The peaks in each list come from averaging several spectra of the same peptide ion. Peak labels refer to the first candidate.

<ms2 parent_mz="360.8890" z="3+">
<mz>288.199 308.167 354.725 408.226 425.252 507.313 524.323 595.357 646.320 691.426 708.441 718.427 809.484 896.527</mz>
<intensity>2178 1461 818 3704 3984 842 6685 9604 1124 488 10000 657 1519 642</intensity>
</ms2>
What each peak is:
288.199	y2 +IR
425.252	y3 +H
524.323	y4 +V
595.357	y5 +A
708.441	y6 +I
354.725	y6++
809.484	y7 +T
896.527	y8 +S
408.226	y3-NH3
308.167	internal-AVH
Possible peptides: {"LASTIAVHIR": "near certain"}
Chemical formula: C48H85N15O13
Calculated mass: 1079.6451 Da
Share of listed intensity explained: 93%

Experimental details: Origin (species): Zea mays. The fragments were produced by CID.